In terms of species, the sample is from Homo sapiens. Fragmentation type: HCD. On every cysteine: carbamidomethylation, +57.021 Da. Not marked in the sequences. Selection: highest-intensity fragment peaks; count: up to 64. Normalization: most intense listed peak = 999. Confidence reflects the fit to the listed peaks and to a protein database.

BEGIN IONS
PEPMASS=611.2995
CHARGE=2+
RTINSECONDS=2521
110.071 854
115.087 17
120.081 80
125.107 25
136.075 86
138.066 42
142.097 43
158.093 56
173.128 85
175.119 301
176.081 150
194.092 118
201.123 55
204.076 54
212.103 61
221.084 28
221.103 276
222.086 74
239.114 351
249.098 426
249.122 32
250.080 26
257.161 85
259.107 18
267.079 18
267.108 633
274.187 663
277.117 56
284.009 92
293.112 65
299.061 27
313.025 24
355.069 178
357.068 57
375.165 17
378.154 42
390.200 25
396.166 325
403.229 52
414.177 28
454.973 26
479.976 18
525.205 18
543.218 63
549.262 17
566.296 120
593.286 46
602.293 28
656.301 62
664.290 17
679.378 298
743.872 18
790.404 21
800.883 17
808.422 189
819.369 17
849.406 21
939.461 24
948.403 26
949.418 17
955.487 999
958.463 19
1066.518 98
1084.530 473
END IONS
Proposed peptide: HEFELYEVR
Match confidence: 99%
Runners-up: -
Modified residues: none; Elemental formula: C56H80N14O17; Theoretical neutral mass: 1220.5826 Da; Share of listed intensity explained: 79%; Order not shown by the fragments: none
Explained peaks: y7 = 955.487, imm. H = 110.071, y2 = 274.187, b2 = 267.108, y8 = 1084.530, b2-H2O = 249.098, a2 = 239.114, b3-H2O = 396.166, y1 = 175.119, y5 = 679.378, y6 = 808.422, y4 = 566.296, y8-H2O = 1066.518, imm. Y = 136.075, y2-NH3 = 257.161, imm. F = 120.081, int. YE = 293.112, b4 = 543.218, b5 = 656.301, int. EF = 277.117, y1-NH3 = 158.093, y3 = 403.229, int. EF-CO = 249.122, b3 = 414.177, precursor-H2O^2 = 602.293, b7 = 948.403, int. FEL = 390.200, y6-H2O = 790.404, b4-H2O = 525.205, int. EF-H2O = 259.107, y4-NH3 = 549.262, b6 = 819.369